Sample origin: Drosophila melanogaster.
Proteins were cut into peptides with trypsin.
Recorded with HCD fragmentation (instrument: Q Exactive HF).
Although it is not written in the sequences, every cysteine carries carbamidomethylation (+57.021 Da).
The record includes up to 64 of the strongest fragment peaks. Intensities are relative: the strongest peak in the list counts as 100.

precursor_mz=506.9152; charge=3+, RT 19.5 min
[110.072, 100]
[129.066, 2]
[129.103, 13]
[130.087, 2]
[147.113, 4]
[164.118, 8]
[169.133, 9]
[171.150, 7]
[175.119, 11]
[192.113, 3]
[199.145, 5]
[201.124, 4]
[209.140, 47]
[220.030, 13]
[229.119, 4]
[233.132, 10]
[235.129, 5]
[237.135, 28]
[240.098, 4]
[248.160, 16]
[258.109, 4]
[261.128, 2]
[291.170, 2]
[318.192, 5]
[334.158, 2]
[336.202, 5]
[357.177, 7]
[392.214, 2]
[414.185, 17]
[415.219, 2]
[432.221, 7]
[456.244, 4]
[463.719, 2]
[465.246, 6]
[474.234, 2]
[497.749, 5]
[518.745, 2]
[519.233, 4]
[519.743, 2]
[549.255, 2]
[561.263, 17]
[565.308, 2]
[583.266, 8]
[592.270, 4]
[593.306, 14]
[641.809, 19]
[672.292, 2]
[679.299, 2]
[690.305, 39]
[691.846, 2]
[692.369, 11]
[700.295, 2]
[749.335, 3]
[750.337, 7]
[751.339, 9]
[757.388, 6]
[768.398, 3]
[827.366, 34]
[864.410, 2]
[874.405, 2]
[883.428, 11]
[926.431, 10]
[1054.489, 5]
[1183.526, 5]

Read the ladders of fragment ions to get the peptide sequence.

With a charge of 3+, the precursor at m/z 506.9152 amounts to 1517.724 Da as a neutral molecule.

y series from the C-terminal end, starting value H2O + H+ (19.018):
y1 175.119: +156.101 = R
y3 432.221: +257.102 = a gap that may be A + W, or C(+57.02) + P, or E + Q (this step gives no order)
y4 561.263: +129.042 = E
y5 690.305: +129.042 = E
y6 827.366: +137.061 = H
y7 926.431: +99.065 = V
y8 1054.489: +128.058 = Q
y9 1183.526: +129.037 = E
MH+ - last y ion: 335.21 = a gap, left open

The b ladder begins at 1.007 (a proton) and is read from the N-terminus:
b2 237.135: +236.128 = a gap that may be H + V (this step gives no order)
b3 336.202: +99.067 = V
b4 465.246: +129.044 = E
b5 593.306: +128.060 = Q
b6 692.369: +99.063 = V

That gives <236.128>VEQVHEE<257.102>R; these steps do not settle the rest.

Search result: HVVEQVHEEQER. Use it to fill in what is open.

236.128 Da is HV, whose residues add up to 236.127.
257.102 Da is QE, whose residues add up to 257.101.
Peptide mass: 1517.722 Da (calculated).

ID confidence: 99%
Peak identities: 110.072 = imm H, 171.150 = VV-CO internal, 175.119 = y1, 199.145 = VV internal, 201.124 = VE-CO internal, 209.140 = a2, 229.119 = VE internal, 237.135 = b2, 240.098 = EQ-H2O internal, 258.109 = EQ internal, 318.192 = b3-H2O, 336.202 = b3, 357.177 = VEQ internal, 414.185 = y6 2+, 415.219 = b7 2+, 432.221 = y3, 456.244 = VVEQ internal, 463.719 = y7 2+, 465.246 = b4, 518.745 = y8-H2O 2+, 519.233 = y8-NH3 2+, 561.263 = y4, 565.308 = a5, 583.266 = y9-H2O 2+, 592.270 = y9 2+, 593.306 = b5, 641.809 = y10 2+, 672.292 = y5-H2O, 690.305 = y5, 692.369 = b6, 827.366 = y6, 926.431 = y7, 1054.489 = y8, 1183.526 = y9